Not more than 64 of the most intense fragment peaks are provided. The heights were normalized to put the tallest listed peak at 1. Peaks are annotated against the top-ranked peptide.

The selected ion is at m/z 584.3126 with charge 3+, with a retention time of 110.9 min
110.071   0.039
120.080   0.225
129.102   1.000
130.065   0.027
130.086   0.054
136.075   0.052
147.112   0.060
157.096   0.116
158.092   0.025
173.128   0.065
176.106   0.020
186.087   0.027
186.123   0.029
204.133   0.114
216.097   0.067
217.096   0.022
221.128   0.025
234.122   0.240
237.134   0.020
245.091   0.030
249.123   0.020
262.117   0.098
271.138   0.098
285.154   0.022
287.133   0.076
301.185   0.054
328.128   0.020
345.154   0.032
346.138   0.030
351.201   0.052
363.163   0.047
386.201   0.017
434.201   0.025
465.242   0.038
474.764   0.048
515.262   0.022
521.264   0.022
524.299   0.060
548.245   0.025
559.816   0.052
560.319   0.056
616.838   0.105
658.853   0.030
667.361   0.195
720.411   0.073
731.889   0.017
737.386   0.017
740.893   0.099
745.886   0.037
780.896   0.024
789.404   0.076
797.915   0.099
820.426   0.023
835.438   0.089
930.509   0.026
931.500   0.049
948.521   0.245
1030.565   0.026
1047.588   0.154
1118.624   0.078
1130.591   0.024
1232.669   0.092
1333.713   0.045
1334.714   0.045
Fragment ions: y1 at 147.112; y2 at 204.133; y3 at 351.201; y3 2+ at 176.106; y4 at 465.242; y6 at 720.411; y7 at 835.438; y8 at 948.521; y8 2+ at 474.764; y9 at 1047.588; y9 2+ at 524.299; y10 at 1118.624; y10 2+ at 559.816; y11 at 1232.669; y11 2+ at 616.838; y12 at 1333.713; y12 2+ at 667.361; y13 2+ at 740.893; y14 2+ at 797.915; b2 at 157.096; b3 at 271.138; y1-NH3 at 130.086; y2-H2O at 186.123; y8-H2O at 930.509; y8-NH3 at 931.500; y9-NH3 at 1030.565; y12-NH3 2+ at 658.853; y13-H2O 2+ at 731.889; y14-NH3 2+ at 789.404; a2 at 129.102; internal NA-CO at 158.092; internal NA at 186.087; internal TN at 216.097; internal FT-CO at 221.128; internal NF-CO at 234.122; internal FT at 249.123; internal NF at 262.117; internal NAV at 285.154; internal TNA at 287.133; internal NFT-H2O at 345.154; internal NFT at 363.163; internal TNAV at 386.201; internal FTNA at 434.201; F immonium at 120.080; y10 2+ isotope at 560.319; y12 isotope at 1334.714
Suggested sequence: GVNFTNAVIDRVNFGK
Estimated probability: 0.99
Elemental formula: C78H123N23O23 | Theoretical neutral mass: 1749.9162 Da | Intensity explained: 89% | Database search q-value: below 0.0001 | Order taken from the database: G1-V2, R11-V12

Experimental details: Conditions of this sample: organism: Arabidopsis thaliana; strain: Col-0; material: purified chloroplasts from rosette leaves; time: about 9 weeks after sowing; medium: potting mix, short day (10 h light); extract: PreOmics iST lysis, S-trap tryptic digest. The protease here was trypsin. Acquisition: HCD on Q Exactive HF.